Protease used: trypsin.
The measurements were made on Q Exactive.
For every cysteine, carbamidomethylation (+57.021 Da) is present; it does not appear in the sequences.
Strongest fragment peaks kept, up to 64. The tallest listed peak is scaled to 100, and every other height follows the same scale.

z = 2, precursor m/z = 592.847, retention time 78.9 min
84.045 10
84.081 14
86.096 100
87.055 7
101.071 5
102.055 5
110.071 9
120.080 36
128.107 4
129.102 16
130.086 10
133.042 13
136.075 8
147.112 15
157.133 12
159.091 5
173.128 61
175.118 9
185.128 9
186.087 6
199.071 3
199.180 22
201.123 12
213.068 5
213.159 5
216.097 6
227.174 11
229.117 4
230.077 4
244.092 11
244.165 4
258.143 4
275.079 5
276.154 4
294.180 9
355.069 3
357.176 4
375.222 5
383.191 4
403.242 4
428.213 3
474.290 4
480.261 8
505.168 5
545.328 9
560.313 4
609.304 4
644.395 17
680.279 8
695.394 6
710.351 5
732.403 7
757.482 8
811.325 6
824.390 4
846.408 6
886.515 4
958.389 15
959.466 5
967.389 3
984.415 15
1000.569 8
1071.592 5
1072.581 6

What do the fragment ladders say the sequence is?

Precursor at m/z 592.847 and 2+, hence neutral mass 1183.679 Da.

Here is the y series, read from the C-terminus and starting from water plus a proton (19.018):
y1 147.112: +128.094 = K
y2 276.154: +129.042 = E
y3 375.222: +99.068 = V
y4 474.290: +99.068 = V
y5 545.328: +71.038 = A
y6 644.395: +99.067 = V
y7 757.482: +113.087 = L/I
y8 886.515: +129.033 = E
y9 1000.569: +114.054 = N
y10 1071.592: +71.023 = A
Final y -> MH+: 113.09 = L/I

Series: b; read from: N-terminus; start: a proton (1.007):
b2 185.128: +184.121 = a gap that could be A + L/I
b4 428.213: +243.085 = a gap that could be D + Q, or E + N, or G + W

The assignment is IANEIVAVVEK, and calculation gives its mass as 1183.681 Da. The mass differences alone cannot distinguish L from I.

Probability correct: 99%
Fragment annotation:
- 147.112: y1
- 276.154: y2
- 375.222: y3
- 474.290: y4
- 545.328: y5
- 644.395: y6
- 757.482: y7
- 886.515: y8
- 1000.569: y9
- 1071.592: y10
- 185.128: b2
- 428.213: b4
- 129.102: y1-H2O
- 130.086: y1-NH3
- 258.143: y2-H2O
- 157.133: a2
- 357.176: internal NEI
- 84.045: immonium E-H2O
- 84.081: immonium K-NH3
- 86.096: immonium L/I
- 87.055: immonium N
- 102.055: immonium E